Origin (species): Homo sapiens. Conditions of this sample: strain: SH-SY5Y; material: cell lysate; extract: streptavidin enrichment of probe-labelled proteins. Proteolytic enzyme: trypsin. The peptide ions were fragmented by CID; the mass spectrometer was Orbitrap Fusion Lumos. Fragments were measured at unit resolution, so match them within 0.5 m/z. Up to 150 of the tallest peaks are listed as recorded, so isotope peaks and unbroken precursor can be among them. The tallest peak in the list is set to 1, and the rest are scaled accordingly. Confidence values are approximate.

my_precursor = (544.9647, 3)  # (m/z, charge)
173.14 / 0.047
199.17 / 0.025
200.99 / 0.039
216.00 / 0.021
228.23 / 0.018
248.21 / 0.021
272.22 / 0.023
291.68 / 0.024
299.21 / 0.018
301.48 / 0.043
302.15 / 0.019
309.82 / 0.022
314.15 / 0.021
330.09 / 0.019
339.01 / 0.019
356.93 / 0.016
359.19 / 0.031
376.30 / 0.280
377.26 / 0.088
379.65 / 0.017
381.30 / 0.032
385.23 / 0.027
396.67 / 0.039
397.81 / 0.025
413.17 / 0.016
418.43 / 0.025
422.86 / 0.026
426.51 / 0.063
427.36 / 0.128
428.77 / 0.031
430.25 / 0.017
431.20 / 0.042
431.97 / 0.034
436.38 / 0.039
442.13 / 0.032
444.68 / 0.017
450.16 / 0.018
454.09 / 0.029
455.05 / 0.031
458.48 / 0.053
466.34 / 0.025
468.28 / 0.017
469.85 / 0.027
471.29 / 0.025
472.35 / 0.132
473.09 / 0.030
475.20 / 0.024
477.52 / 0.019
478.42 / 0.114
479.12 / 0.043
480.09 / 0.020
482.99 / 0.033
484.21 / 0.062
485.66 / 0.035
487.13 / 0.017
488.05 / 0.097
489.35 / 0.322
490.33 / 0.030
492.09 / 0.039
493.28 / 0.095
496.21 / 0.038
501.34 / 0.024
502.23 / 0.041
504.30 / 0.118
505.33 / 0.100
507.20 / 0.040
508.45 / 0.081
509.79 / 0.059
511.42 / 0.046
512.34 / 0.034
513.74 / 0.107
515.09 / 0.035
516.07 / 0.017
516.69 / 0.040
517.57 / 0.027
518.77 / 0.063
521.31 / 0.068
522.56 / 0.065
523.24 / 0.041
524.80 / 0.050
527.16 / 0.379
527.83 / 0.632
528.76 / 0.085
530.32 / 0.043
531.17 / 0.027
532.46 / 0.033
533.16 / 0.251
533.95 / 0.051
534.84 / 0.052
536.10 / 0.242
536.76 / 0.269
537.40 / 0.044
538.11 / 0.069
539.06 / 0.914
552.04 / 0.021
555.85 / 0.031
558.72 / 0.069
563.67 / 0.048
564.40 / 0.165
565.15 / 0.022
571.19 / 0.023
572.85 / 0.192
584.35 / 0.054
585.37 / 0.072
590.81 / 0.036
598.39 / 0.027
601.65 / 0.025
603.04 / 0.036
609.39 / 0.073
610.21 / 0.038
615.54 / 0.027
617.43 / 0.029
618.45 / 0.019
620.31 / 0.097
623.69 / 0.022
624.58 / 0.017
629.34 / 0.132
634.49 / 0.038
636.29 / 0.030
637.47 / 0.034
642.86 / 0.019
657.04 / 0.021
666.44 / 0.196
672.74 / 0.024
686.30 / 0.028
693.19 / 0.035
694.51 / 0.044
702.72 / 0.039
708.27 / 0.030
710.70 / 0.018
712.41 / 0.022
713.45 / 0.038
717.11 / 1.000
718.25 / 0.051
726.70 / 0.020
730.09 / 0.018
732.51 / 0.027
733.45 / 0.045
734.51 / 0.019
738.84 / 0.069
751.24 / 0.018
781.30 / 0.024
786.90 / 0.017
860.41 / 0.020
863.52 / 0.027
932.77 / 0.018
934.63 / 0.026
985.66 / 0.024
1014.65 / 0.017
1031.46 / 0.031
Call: AETNDSYHIILK(tmt)
Match probability: 99%
Competing matches: none in contention
Mods: a TMT 6/10/11-plex tag on K12 | Chemical formula: C70[13C]4H118N17[15N]O23 | Explained intensity: 35% | Bonds covered: 6 of 11 | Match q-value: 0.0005 | Neutral mass: 1631.872 Da | Residues whose order the peaks leave open: A1-E2, N4-S6, Y7-I9
Peak identities:
200.99: b2
376.30: y1
377.26: y1 13C
472.35: y2-NH3 or y10-H2O³⁺
478.42: y10³⁺
489.35: y2
490.33: y2 13C
508.45: y6²⁺
539.06: precursor-H2O³⁺
572.85: b10²⁺
620.31: b11-H2O²⁺
629.34: b11²⁺
666.44: y9²⁺
717.11: y10²⁺
1031.46: b9